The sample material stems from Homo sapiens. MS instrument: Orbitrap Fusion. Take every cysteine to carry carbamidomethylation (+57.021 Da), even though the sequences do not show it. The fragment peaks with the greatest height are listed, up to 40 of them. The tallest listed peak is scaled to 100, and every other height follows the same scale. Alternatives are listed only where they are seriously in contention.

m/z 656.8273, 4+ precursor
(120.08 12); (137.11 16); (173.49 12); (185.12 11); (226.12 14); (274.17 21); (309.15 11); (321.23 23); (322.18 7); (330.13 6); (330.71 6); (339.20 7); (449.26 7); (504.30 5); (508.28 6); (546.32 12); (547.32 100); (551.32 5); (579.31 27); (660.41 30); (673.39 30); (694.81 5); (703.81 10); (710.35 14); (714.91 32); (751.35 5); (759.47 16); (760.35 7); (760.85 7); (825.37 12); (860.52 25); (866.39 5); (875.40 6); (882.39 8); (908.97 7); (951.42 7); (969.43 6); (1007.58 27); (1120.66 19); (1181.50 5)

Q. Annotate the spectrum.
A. imm F at 120.08, y1 at 185.12, internal PQ at 226.12, y4 2+ at 274.17, y2 at 321.23, internal EEA at 330.13, y5 2+ at 330.71, internal PQL at 339.20, y11 3+ at 449.26, y8 2+ at 504.30, b4 at 508.28, y4 at 547.32, a5 at 551.32, b5 at 579.31, y5 at 660.41, y11 2+ at 673.39, b13-H3PO4 2+ at 703.81, b6 at 710.35, y12-H3PO4 2+ at 714.91, y6 at 759.47, b14-H3PO4 2+ at 760.35, b14-H3PO4 2+ isotope at 760.85, b7 at 825.37, y7 at 860.52, b8 at 882.39, y16-H3PO4 2+ at 908.97, b9-H2O at 951.42, b9 at 969.43, y8 at 1007.58, y9 at 1120.66, b11-H3PO4 at 1181.50

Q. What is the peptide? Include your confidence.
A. K(+8.01)IEEAMDGSET(+79.97)PQLFTVLPEK(+8.01)R(+10.01)
Chance of being right: 95%
Competing matches: none

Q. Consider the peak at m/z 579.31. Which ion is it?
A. At m/z 579.31 the ion is b5, which denotes the first 5 residues (KIEEA), charge 1+.

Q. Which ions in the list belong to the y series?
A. y1, y2, y4, y5, y6, y7, y8, y9 and y11.

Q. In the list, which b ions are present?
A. b4, b5, b6, b7, b8 and b9.

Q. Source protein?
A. Splicing factor 3B subunit 2 (SF3B2, Q13435), residues 770 to 791.